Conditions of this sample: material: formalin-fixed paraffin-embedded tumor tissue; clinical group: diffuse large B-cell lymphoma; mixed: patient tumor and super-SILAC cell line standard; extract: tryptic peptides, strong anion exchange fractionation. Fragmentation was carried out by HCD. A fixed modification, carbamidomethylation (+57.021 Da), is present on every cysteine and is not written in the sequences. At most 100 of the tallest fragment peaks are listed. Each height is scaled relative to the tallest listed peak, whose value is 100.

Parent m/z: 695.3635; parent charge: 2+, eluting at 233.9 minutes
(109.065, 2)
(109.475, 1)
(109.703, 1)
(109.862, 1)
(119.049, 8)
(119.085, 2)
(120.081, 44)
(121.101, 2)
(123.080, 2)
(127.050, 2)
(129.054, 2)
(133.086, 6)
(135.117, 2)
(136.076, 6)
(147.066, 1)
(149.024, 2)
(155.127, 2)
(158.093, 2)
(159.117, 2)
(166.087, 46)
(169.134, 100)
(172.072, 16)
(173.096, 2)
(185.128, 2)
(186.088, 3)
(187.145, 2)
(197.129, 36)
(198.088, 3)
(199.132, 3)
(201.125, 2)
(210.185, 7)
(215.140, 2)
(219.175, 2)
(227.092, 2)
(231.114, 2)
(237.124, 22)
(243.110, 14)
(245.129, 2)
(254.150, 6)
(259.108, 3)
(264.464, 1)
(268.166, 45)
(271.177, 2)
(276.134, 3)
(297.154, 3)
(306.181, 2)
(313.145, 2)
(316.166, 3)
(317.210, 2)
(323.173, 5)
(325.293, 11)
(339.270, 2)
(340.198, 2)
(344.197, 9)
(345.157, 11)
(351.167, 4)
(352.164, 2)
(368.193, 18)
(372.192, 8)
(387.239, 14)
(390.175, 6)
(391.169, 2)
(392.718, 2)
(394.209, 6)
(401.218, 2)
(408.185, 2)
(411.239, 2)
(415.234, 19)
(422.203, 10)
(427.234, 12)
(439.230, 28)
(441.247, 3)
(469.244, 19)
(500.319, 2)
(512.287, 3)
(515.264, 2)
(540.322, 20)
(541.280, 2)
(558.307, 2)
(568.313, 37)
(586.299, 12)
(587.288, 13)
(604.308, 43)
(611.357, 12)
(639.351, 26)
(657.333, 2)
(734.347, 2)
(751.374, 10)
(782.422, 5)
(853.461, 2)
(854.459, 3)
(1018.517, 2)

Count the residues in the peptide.
13 amino acid residues.

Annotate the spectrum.
| m/z | ion |
|---|---|
| 166.087 | y1 |
| 237.124 | y2 |
| 351.167 | y3 |
| 408.185 | y4 |
| 604.308 | y6 |
| 751.374 | y7 |
| 259.108 | b2 |
| 372.192 | b3 |
| 469.244 | b4 |
| 568.313 | b5 |
| 639.351 | b6 |
| 390.175 | y4-18 |
| 587.288 | y6-17 |
| 734.347 | y7-17 |
| 231.114 | a2 |
| 344.197 | a3 |
| 441.247 | a4 |
| 540.322 | a5 |
| 611.357 | a6 |
| 243.110 | internal-GNA |
| 254.150 | internal-PVG |
| 268.166 | internal-PVA |
| 316.166 | internal-AFP |
| 368.193 | internal-PVGN |
| 401.218 | internal-FPVG |
| 415.234 | internal-PVAF |
| 439.230 | internal-PVGNA |
| 512.287 | internal-PVAFP |
| 120.081 | immonium F |

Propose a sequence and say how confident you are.
(pyro)-QFLPVAFPVGNAF
Match probability: 0.99
Next best: none close

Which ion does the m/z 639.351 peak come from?
m/z 639.351, ion b6, the first 6 residues (QFLPVA), charge 1+.

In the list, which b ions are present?
b2, b3, b4, b5 and b6.